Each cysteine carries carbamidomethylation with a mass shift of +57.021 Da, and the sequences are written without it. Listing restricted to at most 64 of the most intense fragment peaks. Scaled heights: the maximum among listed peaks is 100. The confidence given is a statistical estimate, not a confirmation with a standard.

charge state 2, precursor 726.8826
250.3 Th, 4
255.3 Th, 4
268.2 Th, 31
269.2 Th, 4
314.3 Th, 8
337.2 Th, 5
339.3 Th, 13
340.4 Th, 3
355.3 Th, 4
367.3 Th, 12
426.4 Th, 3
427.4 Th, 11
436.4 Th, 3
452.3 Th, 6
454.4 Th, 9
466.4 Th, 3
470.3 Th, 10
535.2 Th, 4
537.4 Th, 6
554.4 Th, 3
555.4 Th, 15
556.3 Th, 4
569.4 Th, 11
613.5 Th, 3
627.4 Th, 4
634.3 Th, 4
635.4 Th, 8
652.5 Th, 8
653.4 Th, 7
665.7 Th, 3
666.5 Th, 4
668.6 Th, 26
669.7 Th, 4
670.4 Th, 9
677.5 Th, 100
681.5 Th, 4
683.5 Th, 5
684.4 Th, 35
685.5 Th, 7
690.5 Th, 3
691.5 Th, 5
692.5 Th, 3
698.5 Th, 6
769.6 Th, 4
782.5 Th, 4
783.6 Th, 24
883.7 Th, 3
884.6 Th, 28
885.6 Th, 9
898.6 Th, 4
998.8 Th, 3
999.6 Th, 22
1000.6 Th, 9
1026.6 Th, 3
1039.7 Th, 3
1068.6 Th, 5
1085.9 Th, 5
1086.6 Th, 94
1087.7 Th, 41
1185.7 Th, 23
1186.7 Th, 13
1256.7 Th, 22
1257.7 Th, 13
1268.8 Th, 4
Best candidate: VPAVSDTVEQLER(+10.01) - secure, 99%
Mods: a heavy SILAC label on R13; Elemental formula: C55[13C]6H103N13[15N]4O23; Mass error: +0.8 ppm; Bond coverage: 12 of 12; Protein: Protein RCR1 (RCR1, P38212); Location: 179-191; Protein's organism: Saccharomyces cerevisiae; Observed mass: 1451.751 Da; Order not shown by the fragments: none
Fragment annotation:
- y2, 314.3
- y3, 427.4
- y4, 555.4
- y5, 684.4
- y6, 783.6
- y7, 884.6
- y8, 999.6
- y9, 1086.6
- y10, 1185.7
- y11, 1256.7
- y12(2+), 677.5
- b3, 268.2
- b4, 367.3
- b5, 454.4
- b6, 569.4
- b7, 670.4
- b8, 769.6
- b9, 898.6
- b10, 1026.6
- b12, 1268.8
- y4-18, 537.4
- y9-18, 1068.6
- y12-18(2+), 668.6
- b3-18, 250.3
- b5-18, 436.4
- b7-18, 652.5
- a4, 339.3
- a5, 426.4
- y4 isotope, 556.3
- y5 isotope, 685.5
- y7 isotope, 885.6
- y8 isotope, 1000.6
- y9 isotope, 1087.7
- y10 isotope, 1186.7
- y11 isotope, 1257.7

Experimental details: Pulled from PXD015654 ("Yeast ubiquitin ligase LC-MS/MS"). The sample derives from Saccharomyces cerevisiae. Conditions of this sample: material: cells; medium: synthetic complete medium (SILAC light/heavy); time: early logarithmic phase. Digestion protease: trypsin. The fragmentation method was CID, and the measurements were made on LTQ Orbitrap Velos. MS2 resolution: low (0.5 m/z tolerance).